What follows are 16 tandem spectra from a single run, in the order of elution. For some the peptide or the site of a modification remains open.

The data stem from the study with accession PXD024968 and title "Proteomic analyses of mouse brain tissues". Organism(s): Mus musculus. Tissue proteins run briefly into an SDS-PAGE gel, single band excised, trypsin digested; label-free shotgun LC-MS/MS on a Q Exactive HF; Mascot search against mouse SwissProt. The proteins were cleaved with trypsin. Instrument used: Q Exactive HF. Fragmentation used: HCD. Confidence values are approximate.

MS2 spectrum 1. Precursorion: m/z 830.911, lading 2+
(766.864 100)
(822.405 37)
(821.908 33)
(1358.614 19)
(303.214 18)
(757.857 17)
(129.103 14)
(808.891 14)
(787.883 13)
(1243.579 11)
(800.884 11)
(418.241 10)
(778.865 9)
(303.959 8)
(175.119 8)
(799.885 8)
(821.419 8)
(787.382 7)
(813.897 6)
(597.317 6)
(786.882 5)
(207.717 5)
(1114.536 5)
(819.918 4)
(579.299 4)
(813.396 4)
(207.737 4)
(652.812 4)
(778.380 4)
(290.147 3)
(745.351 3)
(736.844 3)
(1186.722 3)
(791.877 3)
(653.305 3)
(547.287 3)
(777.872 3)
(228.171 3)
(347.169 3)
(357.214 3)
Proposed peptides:
1) VKELTYQTEEDRK and a sodium ion in place of a proton (+21.982 Da), position not fixed by the fragments, 0.80
2) KVELTYQTEEDRK, carrying a sodium ion in place of a proton (+21.982 Da) at an undetermined site, 0.10
Two adjacent residues could be the other way round.
Measured neutral mass: 1659.807 Da
Peak assignments, assuming the first:
(766.864 100) [?]
(822.405 37) [prec-NH3(2+)]
(821.908 33) [prec-H2O(2+)]
(1358.614 19) [b11]
(303.214 18) [y2]
(757.857 17) [b12(2+)]
(129.103 14) [y1-H2O]
(808.891 14) [?]
(787.883 13) [?]
(1243.579 11) [b10]
(800.884 11) [?]
(418.241 10) [y3]
(778.865 9) [?]
(303.959 8) [?]
(175.119 8) [?]
(799.885 8) [?]
(821.419 8) [?]
(787.382 7) [?]
(813.897 6) [?]
(597.317 6) [?]
(786.882 5) [?]
(207.717 5) [?]
(1114.536 5) [b9]
(819.918 4) [?]
(579.299 4) [?]
(813.396 4) [?]
(207.737 4) [?]
(652.812 4) [y10(2+)]
(778.380 4) [?]
(290.147 3) [?]
(745.351 3) [?]
(736.844 3) [?]
(1186.722 3) [?]
(791.877 3) [?]
(653.305 3) [?]
(547.287 3) [y4]
(777.872 3) [?]
(228.171 3) [b2]
(347.169 3) [?]
(357.214 3) [b3]

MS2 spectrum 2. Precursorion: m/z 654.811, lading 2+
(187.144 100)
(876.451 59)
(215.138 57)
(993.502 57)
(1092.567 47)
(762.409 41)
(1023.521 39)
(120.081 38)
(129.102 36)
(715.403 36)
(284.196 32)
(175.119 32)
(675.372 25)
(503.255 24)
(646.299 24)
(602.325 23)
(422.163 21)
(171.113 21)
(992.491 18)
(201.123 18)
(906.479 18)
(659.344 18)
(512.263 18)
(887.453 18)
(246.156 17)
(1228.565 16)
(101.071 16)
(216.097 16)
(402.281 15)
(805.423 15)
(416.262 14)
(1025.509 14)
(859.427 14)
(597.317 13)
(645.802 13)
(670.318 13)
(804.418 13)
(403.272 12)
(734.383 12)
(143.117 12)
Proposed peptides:
1) VNADEVGGEALGR + a sodium ion in place of a proton (+21.982 Da) (site open), 0.35
2) other, 0.65
Measured neutral mass: 1307.607 Da
Peak assignments:
(187.144 100) [?]
(876.451 59) [?]
(215.138 57) [?]
(993.502 57) [?]
(1092.567 47) [?]
(762.409 41) [?]
(1023.521 39) [?]
(120.081 38) [?]
(129.102 36) [?]
(715.403 36) [?]
(284.196 32) [?]
(175.119 32) [y1]
(675.372 25) [?]
(503.255 24) [?]
(646.299 24) [prec-NH3(2+)]
(602.325 23) [y6]
(422.163 21) [b4]
(171.113 21) [?]
(992.491 18) [?]
(201.123 18) [?]
(906.479 18) [?]
(659.344 18) [y7]
(512.263 18) [?]
(887.453 18) [y9]
(246.156 17) [?]
(1228.565 16) [?]
(101.071 16) [?]
(216.097 16) [?]
(402.281 15) [?]
(805.423 15) [?]
(416.262 14) [y4]
(1025.509 14) [?]
(859.427 14) [?]
(597.317 13) [?]
(645.802 13) [prec-H2O(2+)]
(670.318 13) [?]
(804.418 13) [?]
(403.272 12) [?]
(734.383 12) [?]
(143.117 12) [?]

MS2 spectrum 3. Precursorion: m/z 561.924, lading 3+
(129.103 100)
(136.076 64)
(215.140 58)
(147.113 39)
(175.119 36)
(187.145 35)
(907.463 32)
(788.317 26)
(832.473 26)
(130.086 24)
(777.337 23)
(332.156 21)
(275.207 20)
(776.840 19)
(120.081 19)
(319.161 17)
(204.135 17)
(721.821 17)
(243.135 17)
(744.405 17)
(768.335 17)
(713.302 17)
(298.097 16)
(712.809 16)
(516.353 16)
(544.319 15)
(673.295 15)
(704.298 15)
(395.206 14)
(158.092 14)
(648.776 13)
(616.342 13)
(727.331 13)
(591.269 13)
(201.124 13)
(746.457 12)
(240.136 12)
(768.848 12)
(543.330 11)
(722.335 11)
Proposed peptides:
1) IEDEQALGMQLQKK plus an iron(III) ion in place of three protons (+52.911 Da), site not determined, 0.40
2) other, 0.60
Measured neutral mass: 1682.750 Da
Peak assignments:
(129.103 100) [y1-H2O]
(136.076 64) [?]
(215.140 58) [a2]
(147.113 39) [y1]
(175.119 36) [?]
(187.145 35) [?]
(907.463 32) [?]
(788.317 26) [?]
(832.473 26) [y7]
(130.086 24) [y1-NH3]
(777.337 23) [y13-H2O(2+)+i]
(332.156 21) [?]
(275.207 20) [y2]
(776.840 19) [y13-H2O(2+)]
(120.081 19) [?]
(319.161 17) [?]
(204.135 17) [?]
(721.821 17) [?]
(243.135 17) [b2]
(744.405 17) [?]
(768.335 17) [?]
(713.302 17) [?]
(298.097 16) [?]
(712.809 16) [y12-NH3(2+)]
(516.353 16) [y4]
(544.319 15) [?]
(673.295 15) [?]
(704.298 15) [?]
(395.206 14) [?]
(158.092 14) [?]
(648.776 13) [?]
(616.342 13) [?]
(727.331 13) [?]
(591.269 13) [?]
(201.124 13) [?]
(746.457 12) [?]
(240.136 12) [?]
(768.848 12) [?]
(543.330 11) [?]
(722.335 11) [?]

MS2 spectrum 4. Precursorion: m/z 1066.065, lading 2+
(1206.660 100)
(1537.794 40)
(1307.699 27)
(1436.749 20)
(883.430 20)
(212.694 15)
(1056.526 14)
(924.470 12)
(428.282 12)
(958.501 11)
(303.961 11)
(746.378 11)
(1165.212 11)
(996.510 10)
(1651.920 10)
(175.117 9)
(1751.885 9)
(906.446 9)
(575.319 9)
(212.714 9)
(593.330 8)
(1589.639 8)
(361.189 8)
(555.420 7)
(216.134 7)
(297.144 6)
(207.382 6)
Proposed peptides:
1) SKYTLTETPLLHTAQEAAR picked at isotope +1, 0.99
Calculated mass: 2129.1117 Da; Backbone bonds with an ion: 9 of 18; From protein: Nebulin (Neb, A0A571BF58); Measured neutral mass: 2130.115 Da (M+1 peak)
Peak assignments:
(1206.660 100) [y11]
(1537.794 40) [y14]
(1307.699 27) [y12]
(1436.749 20) [y13]
(883.430 20) [y8]
(212.694 15) [?]
(1056.526 14) [?]
(924.470 12) [b8]
(428.282 12) [?]
(958.501 11) [?]
(303.961 11) [?]
(746.378 11) [y7]
(1165.212 11) [?]
(996.510 10) [y9]
(1651.920 10) [?]
(175.117 9) [y1]
(1751.885 9) [?]
(906.446 9) [b8-H2O]
(575.319 9) [b5-H2O]
(212.714 9) [?]
(593.330 8) [b5]
(1589.639 8) [?]
(361.189 8) [b3-H2O]
(555.420 7) [?]
(216.134 7) [b2]
(297.144 6) [?]
(207.382 6) [?]

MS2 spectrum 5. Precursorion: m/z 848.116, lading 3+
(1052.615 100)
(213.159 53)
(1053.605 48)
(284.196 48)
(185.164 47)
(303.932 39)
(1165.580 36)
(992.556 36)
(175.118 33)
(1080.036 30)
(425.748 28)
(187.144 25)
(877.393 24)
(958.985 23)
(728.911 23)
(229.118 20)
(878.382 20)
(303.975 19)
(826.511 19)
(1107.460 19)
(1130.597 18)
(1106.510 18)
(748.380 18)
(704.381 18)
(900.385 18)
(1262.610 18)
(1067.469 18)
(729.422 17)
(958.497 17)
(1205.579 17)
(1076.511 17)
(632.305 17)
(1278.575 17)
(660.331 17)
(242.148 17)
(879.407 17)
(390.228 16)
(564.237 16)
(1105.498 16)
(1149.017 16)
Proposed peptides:
1) VLAVNEAGESDPAHVPEPVLVKDR picked at isotope +1, 0.90
Calculated mass: 2540.3235 Da; Backbone bonds with an ion: 8 of 23; From protein: Titin (Ttn, A2ASS6); Measured neutral mass: 2541.326 Da (M+1 peak)
Peak assignments:
(1052.615 100) [y9]
(213.159 53) [b2]
(1053.605 48) [?]
(284.196 48) [b3]
(185.164 47) [a2]
(303.932 39) [?]
(1165.580 36) [?]
(992.556 36) [?]
(175.118 33) [y1]
(1080.036 30) [y20(2+)]
(425.748 28) [?]
(187.144 25) [?]
(877.393 24) [?]
(958.985 23) [?]
(728.911 23) [y13(2+)]
(229.118 20) [?]
(878.382 20) [?]
(303.975 19) [?]
(826.511 19) [y7]
(1107.460 19) [?]
(1130.597 18) [?]
(1106.510 18) [?]
(748.380 18) [?]
(704.381 18) [?]
(900.385 18) [?]
(1262.610 18) [?]
(1067.469 18) [?]
(729.422 17) [?]
(958.497 17) [y18(2+)]
(1205.579 17) [?]
(1076.511 17) [?]
(632.305 17) [?]
(1278.575 17) [?]
(660.331 17) [?]
(242.148 17) [?]
(879.407 17) [?]
(390.228 16) [?]
(564.237 16) [?]
(1105.498 16) [?]
(1149.017 16) [?]

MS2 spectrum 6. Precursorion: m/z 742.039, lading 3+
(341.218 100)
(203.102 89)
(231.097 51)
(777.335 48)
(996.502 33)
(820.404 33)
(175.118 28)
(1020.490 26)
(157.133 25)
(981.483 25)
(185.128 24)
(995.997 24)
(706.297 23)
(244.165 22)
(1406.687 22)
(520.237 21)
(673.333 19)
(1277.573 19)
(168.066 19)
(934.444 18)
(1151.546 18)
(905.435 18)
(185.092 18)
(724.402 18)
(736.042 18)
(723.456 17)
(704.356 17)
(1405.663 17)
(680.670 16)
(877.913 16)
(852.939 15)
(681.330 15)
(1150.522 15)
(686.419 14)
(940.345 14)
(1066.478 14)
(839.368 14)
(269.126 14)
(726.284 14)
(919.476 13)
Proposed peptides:
1) LATALQKLEEAEKAADESER plus a sodium ion in place of a proton (+21.982 Da), site not determined, 0.40
2) other, 0.60
Measured neutral mass: 2223.095 Da
Peak assignments:
(341.218 100) [?]
(203.102 89) [?]
(231.097 51) [?]
(777.335 48) [y7]
(996.502 33) [?]
(820.404 33) [?]
(175.118 28) [y1]
(1020.490 26) [y18(2+)]
(157.133 25) [a2]
(981.483 25) [?]
(185.128 24) [b2]
(995.997 24) [?]
(706.297 23) [y6]
(244.165 22) [?]
(1406.687 22) [?]
(520.237 21) [y4]
(673.333 19) [?]
(1277.573 19) [?]
(168.066 19) [?]
(934.444 18) [y16(2+)]
(1151.546 18) [?]
(905.435 18) [y8]
(185.092 18) [?]
(724.402 18) [b13(2+)]
(736.042 18) [prec-H2O(3+)]
(723.456 17) [?]
(704.356 17) [?]
(1405.663 17) [?]
(680.670 16) [?]
(877.913 16) [y15(2+)]
(852.939 15) [b16(2+)]
(681.330 15) [?]
(1150.522 15) [?]
(686.419 14) [?]
(940.345 14) [?]
(1066.478 14) [?]
(839.368 14) [?]
(269.126 14) [?]
(726.284 14) [?]
(919.476 13) [?]

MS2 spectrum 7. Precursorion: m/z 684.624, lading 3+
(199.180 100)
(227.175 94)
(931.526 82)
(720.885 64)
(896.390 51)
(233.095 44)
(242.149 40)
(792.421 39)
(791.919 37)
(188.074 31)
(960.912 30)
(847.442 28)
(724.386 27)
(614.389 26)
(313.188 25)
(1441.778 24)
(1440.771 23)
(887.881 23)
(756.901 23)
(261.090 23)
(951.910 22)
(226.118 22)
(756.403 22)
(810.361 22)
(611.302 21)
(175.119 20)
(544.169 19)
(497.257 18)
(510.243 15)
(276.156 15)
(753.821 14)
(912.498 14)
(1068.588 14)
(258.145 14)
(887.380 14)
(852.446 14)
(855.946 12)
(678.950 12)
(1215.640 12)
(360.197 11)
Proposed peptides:
1) MEGDLNEMEIQLNHANR, carrying a calcium ion in place of two protons (+37.947 Da) at an undetermined site, 0.90
Measured neutral mass: 2050.850 Da
Peak assignments:
(199.180 100) [?]
(227.175 94) [?]
(931.526 82) [?]
(720.885 64) [?]
(896.390 51) [y15(2+)]
(233.095 44) [a2]
(242.149 40) [?]
(792.421 39) [?]
(791.919 37) [?]
(188.074 31) [?]
(960.912 30) [y16(2+)]
(847.442 28) [?]
(724.386 27) [y6]
(614.389 26) [?]
(313.188 25) [?]
(1441.778 24) [?]
(1440.771 23) [?]
(887.881 23) [y15-NH3(2+)]
(756.901 23) [?]
(261.090 23) [b2]
(951.910 22) [y16-H2O(2+)]
(226.118 22) [?]
(756.403 22) [?]
(810.361 22) [y13(2+)]
(611.302 21) [y5]
(175.119 20) [y1]
(544.169 19) [?]
(497.257 18) [y4]
(510.243 15) [?]
(276.156 15) [?]
(753.821 14) [y12(2+)]
(912.498 14) [?]
(1068.588 14) [?]
(258.145 14) [?]
(887.380 14) [y15-H2O(2+)]
(852.446 14) [y7]
(855.946 12) [?]
(678.950 12) [prec-NH3(3+)]
(1215.640 12) [?]
(360.197 11) [y3]

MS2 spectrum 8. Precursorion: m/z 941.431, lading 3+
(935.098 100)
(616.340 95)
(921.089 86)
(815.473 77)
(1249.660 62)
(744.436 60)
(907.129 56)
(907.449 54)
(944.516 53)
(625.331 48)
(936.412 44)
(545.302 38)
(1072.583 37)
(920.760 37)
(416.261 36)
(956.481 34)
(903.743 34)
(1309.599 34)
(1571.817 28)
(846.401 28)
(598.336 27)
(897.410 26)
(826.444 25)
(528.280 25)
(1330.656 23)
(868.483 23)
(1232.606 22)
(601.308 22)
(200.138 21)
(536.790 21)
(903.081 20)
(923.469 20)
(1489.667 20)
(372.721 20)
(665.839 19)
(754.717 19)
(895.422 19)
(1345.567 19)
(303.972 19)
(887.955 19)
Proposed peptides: none found
Measured neutral mass: 2821.271 Da

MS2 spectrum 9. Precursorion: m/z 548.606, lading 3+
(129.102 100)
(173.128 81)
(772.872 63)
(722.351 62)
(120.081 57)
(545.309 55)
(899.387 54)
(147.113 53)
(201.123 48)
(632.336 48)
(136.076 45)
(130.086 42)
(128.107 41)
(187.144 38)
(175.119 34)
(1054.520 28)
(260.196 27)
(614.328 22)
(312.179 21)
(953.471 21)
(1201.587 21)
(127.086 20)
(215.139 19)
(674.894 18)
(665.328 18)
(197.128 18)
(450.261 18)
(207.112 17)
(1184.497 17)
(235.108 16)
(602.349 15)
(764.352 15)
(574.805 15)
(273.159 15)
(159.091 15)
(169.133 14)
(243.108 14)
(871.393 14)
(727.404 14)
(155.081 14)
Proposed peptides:
1) VTNGAFTGEISPGMIK with a sodium ion in place of a proton (+21.982 Da) (unlocalised), 0.90
From protein: Triosephosphate isomerase (Tpi1, P17751); Measured neutral mass: 1642.796 Da
Peak assignments:
(129.102 100) [y1-H2O]
(173.128 81) [a2]
(772.872 63) [y15(2+)]
(722.351 62) [y14(2+)]
(120.081 57) [imm. F]
(545.309 55) [y5]
(899.387 54) [b9]
(147.113 53) [y1]
(201.123 48) [b2]
(632.336 48) [?]
(136.076 45) [?]
(130.086 42) [y1-NH3]
(128.107 41) [?]
(187.144 38) [?]
(175.119 34) [?]
(1054.520 28) [y10]
(260.196 27) [y2]
(614.328 22) [y6-H2O]
(312.179 21) [?]
(953.471 21) [y9]
(1201.587 21) [y11]
(127.086 20) [int(PG-CO)]
(215.139 19) [?]
(674.894 18) [?]
(665.328 18) [y13(2+)]
(197.128 18) [?]
(450.261 18) [?]
(207.112 17) [?]
(1184.497 17) [?]
(235.108 16) [?]
(602.349 15) [?]
(764.352 15) [y15-NH3(2+)]
(574.805 15) [?]
(273.159 15) [y5(2+)]
(159.091 15) [?]
(169.133 14) [?]
(243.108 14) [int(NGA)]
(871.393 14) [a9]
(727.404 14) [?]
(155.081 14) [int(PG)]

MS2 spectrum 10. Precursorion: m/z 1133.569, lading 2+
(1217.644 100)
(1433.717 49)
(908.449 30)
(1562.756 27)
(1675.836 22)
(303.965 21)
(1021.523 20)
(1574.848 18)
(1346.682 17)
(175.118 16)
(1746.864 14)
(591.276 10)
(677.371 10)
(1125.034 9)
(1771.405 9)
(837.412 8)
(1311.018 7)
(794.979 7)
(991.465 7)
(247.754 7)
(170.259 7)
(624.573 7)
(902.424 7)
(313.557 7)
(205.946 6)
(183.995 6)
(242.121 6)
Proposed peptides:
1) YGIGEALESEPVIAC(+57.02)NPYKR, 0.99
Calculated mass: 2265.1100 Da; Backbone bonds with an ion: 11 of 19; From protein: Titin (Ttn, A2ASS6); Measured neutral mass: 2265.123 Da
Peak assignments:
(1217.644 100) [y10]
(1433.717 49) [y12]
(908.449 30) [y7]
(1562.756 27) [y13]
(1675.836 22) [y14]
(303.965 21) [?]
(1021.523 20) [y8]
(1574.848 18) [?]
(1346.682 17) [y11]
(175.118 16) [y1]
(1746.864 14) [y15]
(591.276 10) [b6]
(677.371 10) [y5]
(1125.034 9) [prec-NH3(2+)]
(1771.405 9) [?]
(837.412 8) [y6]
(1311.018 7) [?]
(794.979 7) [?]
(991.465 7) [?]
(247.754 7) [?]
(170.259 7) [?]
(624.573 7) [?]
(902.424 7) [b9-H2O]
(313.557 7) [?]
(205.946 6) [?]
(183.995 6) [?]
(242.121 6) [?]

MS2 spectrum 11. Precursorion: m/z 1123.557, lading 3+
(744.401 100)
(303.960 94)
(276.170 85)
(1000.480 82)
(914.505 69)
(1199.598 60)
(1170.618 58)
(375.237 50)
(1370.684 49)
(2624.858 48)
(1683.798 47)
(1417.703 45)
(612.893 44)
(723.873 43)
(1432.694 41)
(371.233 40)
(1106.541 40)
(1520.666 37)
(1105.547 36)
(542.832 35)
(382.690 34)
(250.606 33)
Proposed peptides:
1) FKVTGLVEGNEYEFHVM(+15.99)AENAAGIGPASGISR picked at isotope +2, 0.55
2) other, 0.45
Measured neutral mass: 3367.649 Da (M+2 peak)
Peak assignments:
(744.401 100) [y8]
(303.960 94) [?]
(276.170 85) [b2]
(1000.480 82) [?]
(914.505 69) [y10]
(1199.598 60) [?]
(1170.618 58) [y13]
(375.237 50) [b3]
(1370.684 49) [y15]
(2624.858 48) [?]
(1683.798 47) [?]
(1417.703 45) [?]
(612.893 44) [?]
(723.873 43) [?]
(1432.694 41) [?]
(371.233 40) [?]
(1106.541 40) [?]
(1520.666 37) [?]
(1105.547 36) [?]
(542.832 35) [?]
(382.690 34) [?]
(250.606 33) [?]

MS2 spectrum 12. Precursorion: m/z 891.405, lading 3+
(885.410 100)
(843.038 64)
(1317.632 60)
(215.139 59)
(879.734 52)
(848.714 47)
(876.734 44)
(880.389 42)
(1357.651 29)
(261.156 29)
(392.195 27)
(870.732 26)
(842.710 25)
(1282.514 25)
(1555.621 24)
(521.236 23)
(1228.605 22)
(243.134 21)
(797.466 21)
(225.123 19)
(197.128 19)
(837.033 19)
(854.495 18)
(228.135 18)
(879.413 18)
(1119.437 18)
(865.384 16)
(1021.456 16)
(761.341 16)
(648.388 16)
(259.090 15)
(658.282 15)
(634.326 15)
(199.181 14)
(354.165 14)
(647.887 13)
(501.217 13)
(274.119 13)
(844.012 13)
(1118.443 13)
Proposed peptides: none found
Measured neutral mass: 2671.193 Da

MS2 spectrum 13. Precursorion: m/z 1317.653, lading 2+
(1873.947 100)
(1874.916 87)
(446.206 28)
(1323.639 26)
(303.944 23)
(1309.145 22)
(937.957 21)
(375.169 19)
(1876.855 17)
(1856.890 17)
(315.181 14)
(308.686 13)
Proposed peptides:
1) C(+57.02)TLAWKPPLQDGGSDITNYIVER picked at isotope +1, 0.35
2) C(+57.02)TLAWKPPLQ(+0.98)DGGSDITNYIVER, 0.20
3) other, 0.45
Either deamidation, or the instrument picked a heavier isotope.
Measured neutral mass: 2633.291 Da (M+1 peak)
Peak assignments, assuming the first:
(1873.947 100) [y17]
(1874.916 87) [?]
(446.206 28) [b4]
(1323.639 26) [y12]
(303.944 23) [?]
(1309.145 22) [?]
(937.957 21) [?]
(375.169 19) [b3]
(1876.855 17) [?]
(1856.890 17) [y17-NH3]
(315.181 14) [int(WK)]
(308.686 13) [?]

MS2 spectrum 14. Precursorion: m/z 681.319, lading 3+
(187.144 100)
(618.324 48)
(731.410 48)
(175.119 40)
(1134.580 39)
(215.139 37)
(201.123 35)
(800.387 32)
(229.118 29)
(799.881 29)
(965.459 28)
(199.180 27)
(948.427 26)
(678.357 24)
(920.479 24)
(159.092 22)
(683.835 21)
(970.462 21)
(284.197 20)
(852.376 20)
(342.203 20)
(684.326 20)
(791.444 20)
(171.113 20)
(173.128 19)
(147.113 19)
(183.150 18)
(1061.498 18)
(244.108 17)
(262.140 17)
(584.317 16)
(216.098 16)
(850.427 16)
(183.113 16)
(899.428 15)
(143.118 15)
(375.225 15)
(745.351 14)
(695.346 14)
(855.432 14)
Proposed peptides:
1) TNATITELVIGNEYYFR, carrying a calcium ion in place of two protons (+37.947 Da) at an undetermined site, 0.40
2) other, 0.60
Measured neutral mass: 2040.935 Da
Peak assignments:
(187.144 100) [?]
(618.324 48) [?]
(731.410 48) [?]
(175.119 40) [y1]
(1134.580 39) [?]
(215.139 37) [?]
(201.123 35) [?]
(800.387 32) [?]
(229.118 29) [?]
(799.881 29) [?]
(965.459 28) [?]
(199.180 27) [?]
(948.427 26) [y7]
(678.357 24) [?]
(920.479 24) [?]
(159.092 22) [?]
(683.835 21) [?]
(970.462 21) [?]
(284.197 20) [?]
(852.376 20) [?]
(342.203 20) [?]
(684.326 20) [?]
(791.444 20) [?]
(171.113 20) [?]
(173.128 19) [?]
(147.113 19) [?]
(183.150 18) [?]
(1061.498 18) [y8]
(244.108 17) [?]
(262.140 17) [?]
(584.317 16) [?]
(216.098 16) [b2]
(850.427 16) [?]
(183.113 16) [?]
(899.428 15) [?]
(143.118 15) [?]
(375.225 15) [?]
(745.351 14) [?]
(695.346 14) [?]
(855.432 14) [?]

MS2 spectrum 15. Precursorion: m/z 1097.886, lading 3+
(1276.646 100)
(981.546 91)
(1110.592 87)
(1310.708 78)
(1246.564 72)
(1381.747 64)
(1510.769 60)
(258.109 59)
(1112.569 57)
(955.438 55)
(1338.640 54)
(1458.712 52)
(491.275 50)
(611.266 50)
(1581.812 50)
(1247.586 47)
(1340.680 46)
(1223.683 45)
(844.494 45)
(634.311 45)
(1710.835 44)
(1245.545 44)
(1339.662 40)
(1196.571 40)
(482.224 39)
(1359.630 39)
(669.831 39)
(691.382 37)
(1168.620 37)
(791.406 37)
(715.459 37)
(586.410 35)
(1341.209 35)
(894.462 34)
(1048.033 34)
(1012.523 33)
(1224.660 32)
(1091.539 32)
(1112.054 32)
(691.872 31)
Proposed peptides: unassigned
Measured neutral mass: 3290.636 Da

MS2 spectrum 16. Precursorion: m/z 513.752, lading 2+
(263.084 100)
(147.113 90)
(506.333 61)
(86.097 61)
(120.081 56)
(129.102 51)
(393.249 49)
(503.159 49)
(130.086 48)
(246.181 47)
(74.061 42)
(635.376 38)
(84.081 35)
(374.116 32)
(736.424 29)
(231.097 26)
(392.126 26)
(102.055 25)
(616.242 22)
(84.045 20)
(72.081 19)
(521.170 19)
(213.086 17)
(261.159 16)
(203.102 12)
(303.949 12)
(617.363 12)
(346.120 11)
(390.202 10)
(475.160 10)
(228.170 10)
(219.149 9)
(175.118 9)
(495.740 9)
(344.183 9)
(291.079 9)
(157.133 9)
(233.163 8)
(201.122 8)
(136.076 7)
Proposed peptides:
1) C(+39.99)FTELFVK, 0.75
2) other, 0.25
Measured neutral mass: 1025.489 Da
Peak assignments:
(263.084 100) [a2]
(147.113 90) [y1]
(506.333 61) [y4]
(86.097 61) [imm. L/I]
(120.081 56) [imm. F]
(129.102 51) [y1-H2O]
(393.249 49) [y3]
(503.159 49) [b4-H2O]
(130.086 48) [y1-NH3]
(246.181 47) [y2]
(74.061 42) [imm. T]
(635.376 38) [y5]
(84.081 35) [imm. K-NH3]
(374.116 32) [b3-H2O]
(736.424 29) [y6]
(231.097 26) [int(TE)]
(392.126 26) [b3]
(102.055 25) [imm. E]
(616.242 22) [b5-H2O]
(84.045 20) [imm. E-H2O]
(72.081 19) [imm. V]
(521.170 19) [b4]
(213.086 17) [int(TE-H2O)]
(261.159 16) [int(LF)]
(203.102 12) [int(TE-CO)]
(303.949 12) [?]
(617.363 12) [y5-H2O]
(346.120 11) [?]
(390.202 10) [int(ELF)]
(475.160 10) [?]
(228.170 10) [y2-H2O]
(219.149 9) [?]
(175.118 9) [?]
(495.740 9) [?]
(344.183 9) [int(TEL)]
(291.079 9) [b2]
(157.133 9) [?]
(233.163 8) [int(LF-CO)]
(201.122 8) [?]
(136.076 7) [?]